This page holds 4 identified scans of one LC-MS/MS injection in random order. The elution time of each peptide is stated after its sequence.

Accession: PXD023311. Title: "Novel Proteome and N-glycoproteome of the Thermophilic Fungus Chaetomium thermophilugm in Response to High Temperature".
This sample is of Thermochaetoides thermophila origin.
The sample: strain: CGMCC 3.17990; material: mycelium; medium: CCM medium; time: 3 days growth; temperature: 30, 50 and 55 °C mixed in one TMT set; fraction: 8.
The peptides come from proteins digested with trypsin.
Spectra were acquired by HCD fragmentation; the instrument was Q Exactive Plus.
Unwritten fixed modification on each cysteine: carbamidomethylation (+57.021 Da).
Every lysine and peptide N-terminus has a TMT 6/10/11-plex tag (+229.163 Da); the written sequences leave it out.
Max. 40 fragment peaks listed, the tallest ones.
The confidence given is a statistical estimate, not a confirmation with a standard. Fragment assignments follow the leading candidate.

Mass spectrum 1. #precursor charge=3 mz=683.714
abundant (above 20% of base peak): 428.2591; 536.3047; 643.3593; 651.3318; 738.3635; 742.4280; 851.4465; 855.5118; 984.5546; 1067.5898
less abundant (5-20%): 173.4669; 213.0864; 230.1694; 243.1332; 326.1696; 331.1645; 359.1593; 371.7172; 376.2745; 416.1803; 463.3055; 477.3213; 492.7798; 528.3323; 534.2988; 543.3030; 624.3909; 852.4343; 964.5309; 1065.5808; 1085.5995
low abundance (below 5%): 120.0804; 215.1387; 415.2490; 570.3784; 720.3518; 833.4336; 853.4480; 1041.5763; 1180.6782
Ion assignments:
y(1) +K 376.2745
y(2) +C 536.3047
y(3) +D 651.3318
y(3)^2+ 326.1696
y(4) +S 738.3635
y(5) +L 851.4465
y(6) +L 964.5309
y(7) +T 1065.5808
b(2) +NA 415.2490
b(3) +I 528.3323
b(4) +D 643.3593
b(5) +V 742.4280
b(6) +L 855.5118
b(7) +E 984.5546
b(8) +T 1085.5995
y(4)-H2O 720.3518
y(5)-H2O 833.4336
b(8)-H2O 1067.5898
b(9)-H2O 1180.6782
int TL 215.1387
int LE 243.1332
cleaved tag 230.1694
Best hit: NAIDVLETLLSDCK
Posterior probability: 99%
RT: 37.1 min

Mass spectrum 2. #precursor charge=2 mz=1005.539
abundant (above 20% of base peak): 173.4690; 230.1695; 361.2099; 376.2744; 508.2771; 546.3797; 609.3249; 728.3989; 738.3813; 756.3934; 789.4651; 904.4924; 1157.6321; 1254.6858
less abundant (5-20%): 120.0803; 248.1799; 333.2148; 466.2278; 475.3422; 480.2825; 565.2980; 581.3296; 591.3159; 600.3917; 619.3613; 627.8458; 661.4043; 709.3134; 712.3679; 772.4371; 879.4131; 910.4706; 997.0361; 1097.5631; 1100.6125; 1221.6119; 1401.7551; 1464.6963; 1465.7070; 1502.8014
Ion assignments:
y(1) +K 376.2744
y(2) +V 475.3422
y(3) +A 546.3797
y(4) +D 661.4043
y(5) +Q 789.4651
y(6) +D 904.4924
y(8) +PV 1100.6125
y(9) +G 1157.6321
y(10) +P 1254.6858
y(10)^2+ 627.8458
y(11) +F 1401.7551
y(12) +T 1502.8014
b(1) +M 361.2099
b(2) +F 508.2771
b(3) +T 609.3249
b(4) +F 756.3934
b(6) +PG 910.4706
b(9) +PVD 1221.6119
b(11) +QD 1464.6963
y(5)-NH3 772.4371
b(3)-H2O 591.3159
b(4)-H2O 738.3813
a(1) 333.2148
a(2) 480.2825
a(3) 581.3296
a(4) 728.3989
int PGPVD 466.2278
Imm-F 120.0803
cleaved tag 230.1695
b(11) isotope 1465.7070
Best hit: MFTFPGPVDQDAVK
Posterior probability: 99%
RT: 30.7 min

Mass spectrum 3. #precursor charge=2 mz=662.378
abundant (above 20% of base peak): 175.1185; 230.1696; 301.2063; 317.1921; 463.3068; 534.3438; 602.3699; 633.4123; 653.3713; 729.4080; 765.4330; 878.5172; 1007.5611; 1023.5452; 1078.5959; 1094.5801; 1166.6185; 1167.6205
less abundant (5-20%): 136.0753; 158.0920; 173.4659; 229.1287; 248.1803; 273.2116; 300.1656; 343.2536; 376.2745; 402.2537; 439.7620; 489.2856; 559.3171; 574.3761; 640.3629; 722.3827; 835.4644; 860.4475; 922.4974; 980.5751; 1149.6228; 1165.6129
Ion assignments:
y(1) +R 175.1185
y(3) +AA 317.1921
y(5) +LE 559.3171
y(6) +Y 722.3827
y(7) +L 835.4644
y(8) +S 922.4974
y(9) +T 1023.5452
b(1) +A 301.2063
b(2) +T 402.2537
b(3) +S 489.2856
b(4) +L 602.3699
b(5) +Y 765.4330
b(6) +L 878.5172
b(7) +E 1007.5611
b(8) +A 1078.5959
b(9) +A 1149.6228
y(1)-NH3 158.0920
y(2)-NH3 229.1287
y(3)-NH3 300.1656
a(1) 273.2116
a(4) 574.3761
parent-H2O^2+ 653.3713
Imm-Y 136.0753
cleaved tag 230.1696
Best hit: ATSLYLEAAR
Posterior probability: 99%
Probably mixed in: IGNTGGMM(ox)DNIVASK (3+, m/z 661.35): y(1) 376.2745, y(2) 463.3068, y(3) 534.3438, y(4) 633.4123, b(6) 729.4080, b(7) 860.4475
RT: 20.1 min

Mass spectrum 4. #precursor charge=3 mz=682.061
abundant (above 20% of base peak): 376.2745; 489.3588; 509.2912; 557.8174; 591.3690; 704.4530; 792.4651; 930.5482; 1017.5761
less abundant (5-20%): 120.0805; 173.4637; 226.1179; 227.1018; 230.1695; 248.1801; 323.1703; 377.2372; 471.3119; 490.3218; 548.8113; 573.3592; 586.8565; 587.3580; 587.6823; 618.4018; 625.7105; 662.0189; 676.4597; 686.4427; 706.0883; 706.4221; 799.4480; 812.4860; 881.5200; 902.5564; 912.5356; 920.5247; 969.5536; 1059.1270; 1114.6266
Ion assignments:
y(1) +K 376.2745
y(2) +I 489.3588
y(3) +E 618.4018
y(5) +SS 792.4651
y(6) +Q 920.5247
y(7) +P 1017.5761
y(7)^2+ 509.2912
y(8) +P 1114.6266
y(8)^2+ 557.8174
b(1) +F 377.2372
b(2) +I 490.3218
b(3) +T 591.3690
b(4) +L 704.4530
b(6) +PE 930.5482
y(8)-H2O^2+ 548.8113
b(3)-H2O 573.3592
b(4)-H2O 686.4427
b(6)-H2O 912.5356
a(4) 676.4597
a(6) 902.5564
int PQ 226.1179
int PE 227.1018
int PPQ 323.1703
Imm-F 120.0805
cleaved tag 230.1695
Best hit: FITLPEPPQSSEIK
Posterior probability: 99%
RT: 29.5 min